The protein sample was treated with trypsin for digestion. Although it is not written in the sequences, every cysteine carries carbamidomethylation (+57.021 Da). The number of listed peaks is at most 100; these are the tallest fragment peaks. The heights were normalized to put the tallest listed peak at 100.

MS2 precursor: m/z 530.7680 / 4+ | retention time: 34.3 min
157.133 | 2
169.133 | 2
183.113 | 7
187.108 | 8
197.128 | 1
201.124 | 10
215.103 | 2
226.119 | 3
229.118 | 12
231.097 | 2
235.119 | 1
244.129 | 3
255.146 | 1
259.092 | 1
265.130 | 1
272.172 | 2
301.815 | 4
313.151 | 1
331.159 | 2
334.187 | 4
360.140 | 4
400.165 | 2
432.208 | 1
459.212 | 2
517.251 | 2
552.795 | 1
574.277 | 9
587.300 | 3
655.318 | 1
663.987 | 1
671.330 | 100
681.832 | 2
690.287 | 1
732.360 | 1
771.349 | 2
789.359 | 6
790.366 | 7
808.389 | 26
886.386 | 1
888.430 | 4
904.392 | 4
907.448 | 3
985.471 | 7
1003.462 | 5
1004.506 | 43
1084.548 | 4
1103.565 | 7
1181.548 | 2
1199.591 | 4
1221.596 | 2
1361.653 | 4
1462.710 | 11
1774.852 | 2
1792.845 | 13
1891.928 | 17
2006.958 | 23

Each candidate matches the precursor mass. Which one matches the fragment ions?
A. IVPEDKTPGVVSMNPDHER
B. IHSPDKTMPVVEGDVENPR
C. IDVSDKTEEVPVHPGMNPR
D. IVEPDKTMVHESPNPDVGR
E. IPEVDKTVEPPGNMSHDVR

C - IDVSDKTEEVPVHPGMNPR. Looking at matched b and y ions, we get 1 for A, 3 for B, 15 for C, 2 for D and 1 for E.

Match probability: 99%
Assignments: 169.133 [int. VP-CO]; 187.108 [int. VS]; 197.128 [int. VP]; 201.124 [a2]; 215.103 [int. DV]; 229.118 [b2]; 231.097 [int. TE]; 235.119 [int. HP]; 244.129 [int. DK]; 255.146 [y2-NH3]; 259.092 [int. EE]; 272.172 [y2]; 313.151 [int. SDK-H2O]; 331.159 [int. SDK]; 334.187 [int. PVH]; 360.140 [int. TEE]; 400.165 [int. PGMN]; 432.208 [int. SDKT]; 517.251 [y4]; 574.277 [y5]; 671.330 [y6]; 808.389 [y7]; 888.430 [b8]; 907.448 [y8]; 1004.506 [y9]; 1103.565 [y10]; 1361.653 [y12]; 1462.710 [y13]; 1774.852 [y16-H2O]; 1792.845 [y16]; 1891.928 [y17]; 2006.958 [y18]